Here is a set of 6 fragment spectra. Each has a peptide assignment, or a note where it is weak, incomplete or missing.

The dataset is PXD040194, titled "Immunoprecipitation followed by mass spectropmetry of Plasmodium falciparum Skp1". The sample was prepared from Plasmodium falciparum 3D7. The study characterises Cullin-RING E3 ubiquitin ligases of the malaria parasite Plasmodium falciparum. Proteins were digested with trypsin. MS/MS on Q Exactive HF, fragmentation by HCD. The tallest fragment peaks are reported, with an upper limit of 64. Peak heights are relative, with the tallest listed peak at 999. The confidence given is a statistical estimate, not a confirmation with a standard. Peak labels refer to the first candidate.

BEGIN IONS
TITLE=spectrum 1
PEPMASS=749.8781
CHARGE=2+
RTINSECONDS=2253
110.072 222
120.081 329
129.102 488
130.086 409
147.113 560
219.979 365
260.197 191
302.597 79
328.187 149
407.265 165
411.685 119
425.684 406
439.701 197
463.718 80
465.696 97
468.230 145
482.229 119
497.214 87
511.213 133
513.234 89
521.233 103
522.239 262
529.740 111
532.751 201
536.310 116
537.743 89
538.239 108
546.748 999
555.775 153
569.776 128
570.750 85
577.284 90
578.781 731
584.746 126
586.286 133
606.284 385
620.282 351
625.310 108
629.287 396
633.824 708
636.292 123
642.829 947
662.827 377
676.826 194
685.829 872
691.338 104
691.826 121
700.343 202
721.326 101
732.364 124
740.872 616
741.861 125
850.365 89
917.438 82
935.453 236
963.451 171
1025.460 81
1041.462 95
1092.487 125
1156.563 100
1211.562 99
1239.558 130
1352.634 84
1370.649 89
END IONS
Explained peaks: y10++ (642.829), y10-H2O++ (633.824), precursor-H2O++ (740.872), y1 (147.113), y1-H2O (129.102), y1-NH3 (130.086), immonium F (120.081), a8 (935.453), y11++ (700.343), y2 (260.197), b8 (963.451), y3 (407.265), b3 (328.187), y9++ (586.286), b10 (1239.558), b9 (1092.487), y11-NH3++ (691.826), y4 (536.310), y8++ (529.740), y11-H2O++ (691.338), y8-NH3++ (521.233), a10 (1211.562), y8-NH3 (1041.462), y9-H2O++ (577.284), b7 (850.365), b11 (1352.634), y7-H2O++ (463.718)
Candidates:
1. VDLLNQEIEFLK with a calcium ion in place of two protons (+37.947 Da); the site is not settled | 0.90

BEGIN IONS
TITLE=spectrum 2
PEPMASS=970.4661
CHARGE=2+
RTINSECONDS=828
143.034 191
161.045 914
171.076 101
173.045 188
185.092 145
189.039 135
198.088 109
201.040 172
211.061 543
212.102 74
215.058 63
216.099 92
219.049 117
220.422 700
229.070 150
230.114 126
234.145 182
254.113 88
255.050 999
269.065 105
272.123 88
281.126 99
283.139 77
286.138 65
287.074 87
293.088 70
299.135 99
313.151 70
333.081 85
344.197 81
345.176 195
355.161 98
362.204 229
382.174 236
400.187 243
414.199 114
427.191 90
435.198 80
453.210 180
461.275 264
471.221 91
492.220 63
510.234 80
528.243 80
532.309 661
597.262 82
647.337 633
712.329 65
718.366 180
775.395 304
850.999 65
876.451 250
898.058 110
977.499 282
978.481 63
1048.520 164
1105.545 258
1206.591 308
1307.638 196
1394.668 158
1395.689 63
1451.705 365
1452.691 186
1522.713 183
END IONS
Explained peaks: y5 (532.309), y6 (647.337), y16 (1451.705), y13 (1206.591), y8 (775.395), y10 (977.499), y4 (461.275), y12 (1105.545), y9 (876.451), b5-H2O (400.187), y3 (362.204), y14 (1307.638), y3-NH3 (345.176), y17 (1522.713), y2 (234.145), y7 (718.366), y11 (1048.520), y15 (1394.668), TAG internal (230.114), N(deam)AVQ internal (414.199), b3-H2O (198.088), b4-H2O (299.135), b3 (216.099), b6-H2O (471.221), y3-H2O (344.197), b7-H2O (528.243), TAG-H2O internal (212.102), N(deam)AV internal (286.138)
Candidates:
1. GASTTAGSTTGATTGAN(deam)AVQSK | 0.99

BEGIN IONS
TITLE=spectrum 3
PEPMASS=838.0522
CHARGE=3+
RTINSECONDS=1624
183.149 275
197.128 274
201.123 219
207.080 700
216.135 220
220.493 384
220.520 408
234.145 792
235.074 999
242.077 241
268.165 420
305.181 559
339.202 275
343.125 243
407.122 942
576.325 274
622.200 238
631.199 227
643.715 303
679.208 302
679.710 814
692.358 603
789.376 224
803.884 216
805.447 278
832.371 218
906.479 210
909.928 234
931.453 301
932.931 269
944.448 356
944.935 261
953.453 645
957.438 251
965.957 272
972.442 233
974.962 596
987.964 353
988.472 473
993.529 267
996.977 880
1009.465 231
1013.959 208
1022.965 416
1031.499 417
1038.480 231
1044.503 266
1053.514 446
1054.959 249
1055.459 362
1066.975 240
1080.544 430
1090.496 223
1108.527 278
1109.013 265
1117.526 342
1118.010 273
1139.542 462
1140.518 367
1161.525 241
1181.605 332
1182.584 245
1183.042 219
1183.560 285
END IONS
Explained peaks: no ion series assigned
Candidates: unassigned

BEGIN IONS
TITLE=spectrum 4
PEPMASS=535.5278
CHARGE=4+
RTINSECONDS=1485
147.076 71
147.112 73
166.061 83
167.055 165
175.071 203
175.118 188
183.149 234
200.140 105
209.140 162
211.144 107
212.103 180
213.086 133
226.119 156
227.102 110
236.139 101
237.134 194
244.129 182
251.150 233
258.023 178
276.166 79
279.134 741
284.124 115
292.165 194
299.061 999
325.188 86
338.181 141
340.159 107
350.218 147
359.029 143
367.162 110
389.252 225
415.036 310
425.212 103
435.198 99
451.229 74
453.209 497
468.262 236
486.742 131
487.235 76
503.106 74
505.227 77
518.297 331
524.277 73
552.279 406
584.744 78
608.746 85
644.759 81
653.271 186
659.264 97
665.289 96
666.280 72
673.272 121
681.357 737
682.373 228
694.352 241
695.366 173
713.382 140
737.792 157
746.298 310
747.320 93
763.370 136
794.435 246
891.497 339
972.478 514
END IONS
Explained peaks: y2 (279.134), y8 (972.478), b4 (453.209), b5 (552.279), PQNKPE internal (694.352), a2 (175.071), IHV internal (350.218), SIH internal (338.181), b7 (763.370), y8++ (486.742), PQN internal (340.159), a4 (425.212), b4-H2O (435.198), PNI internal (325.188), y4 (505.227)
Candidates:
1. DSIHVPNIYKPQNKPEPY | 0.90

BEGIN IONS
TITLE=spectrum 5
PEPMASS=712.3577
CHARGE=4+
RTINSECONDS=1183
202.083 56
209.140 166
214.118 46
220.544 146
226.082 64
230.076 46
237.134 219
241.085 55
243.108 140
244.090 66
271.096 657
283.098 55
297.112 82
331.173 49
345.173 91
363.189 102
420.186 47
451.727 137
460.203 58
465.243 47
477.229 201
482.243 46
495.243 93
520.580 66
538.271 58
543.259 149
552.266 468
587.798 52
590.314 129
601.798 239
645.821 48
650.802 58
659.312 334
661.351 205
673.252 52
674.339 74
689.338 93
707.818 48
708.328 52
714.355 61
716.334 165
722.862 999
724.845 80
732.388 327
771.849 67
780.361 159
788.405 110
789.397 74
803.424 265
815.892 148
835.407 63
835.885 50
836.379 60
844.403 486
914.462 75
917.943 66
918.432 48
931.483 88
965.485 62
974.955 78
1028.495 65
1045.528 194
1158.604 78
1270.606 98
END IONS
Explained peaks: b10++ (552.266), b12++ (659.312), y7 (732.388), y8 (803.424), b11++ (601.798), b2 (237.134), y6 (661.351), y4 (477.229), y10 (1045.528), a2 (209.140), b13++ (716.334), b14++ (780.361), b10-H2O++ (543.259), NQ internal (243.108), b8++ (451.727), y5 (590.314), b7 (788.405), y3 (363.189), b6 (689.338), b9++ (495.243), b6++ (345.173), y9 (931.483), y11 (1158.604), y9-NH3 (914.462), b14-NH3++ (771.849), b14+++ (520.580), y10-NH3 (1028.495), b15-NH3++ isotope (836.379), b12-NH3++ (650.802), y4-NH3 (460.203), NS internal (202.083), b15-NH3++ (835.885), b13-NH3++ (707.818), b4 (465.243), VN internal (214.118), DN internal (230.076)
Candidates:
1. HVEVSHVNSNVDNQQLNQAAAINSEK isolated at M+1 | 0.90

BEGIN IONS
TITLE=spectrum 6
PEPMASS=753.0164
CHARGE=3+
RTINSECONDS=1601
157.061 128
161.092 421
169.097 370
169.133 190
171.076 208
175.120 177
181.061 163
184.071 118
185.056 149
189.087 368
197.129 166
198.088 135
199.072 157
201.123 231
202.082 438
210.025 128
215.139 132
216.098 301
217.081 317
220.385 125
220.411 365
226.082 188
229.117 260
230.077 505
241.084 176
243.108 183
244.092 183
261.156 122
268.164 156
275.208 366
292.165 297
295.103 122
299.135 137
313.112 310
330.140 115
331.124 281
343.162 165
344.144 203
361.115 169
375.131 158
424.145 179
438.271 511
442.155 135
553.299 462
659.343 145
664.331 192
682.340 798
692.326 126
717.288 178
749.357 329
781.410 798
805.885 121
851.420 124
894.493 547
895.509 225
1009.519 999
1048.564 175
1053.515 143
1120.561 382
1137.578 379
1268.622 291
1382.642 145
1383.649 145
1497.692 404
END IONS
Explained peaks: y8 (1009.519), y5 (682.340), y6 (781.410), y7 (894.493), y3 (438.271), NN(deam) internal (230.077), y4 (553.299), NS internal (202.082), a2 (161.092), y12 (1497.692), y9-NH3 (1120.561), y9 (1137.578), b2 (189.087), y2 (275.208), SE internal (217.081), NSE-H2O internal (313.112), SQ internal (216.098), YK internal (292.165), y10 (1268.622), NSE internal (331.124), DL internal (229.117), DL-CO internal (201.123), b2-H2O (171.076), VED internal (344.144), y5-H2O (664.331), QN internal (243.108), QD internal (244.092), NN(deam)M internal (361.115), LNN(deam) internal (343.162), N(deam)MQ internal (375.131), SE-H2O internal (199.072), y11 (1383.649), b3-H2O (299.135), SQ-H2O internal (198.088), y11++ (692.326), y13++ (805.885), NS-H2O internal (184.071), SQN internal (330.140)
Candidates:
1. TSQNSELNN(deam)MQDLVEDYKK | 0.95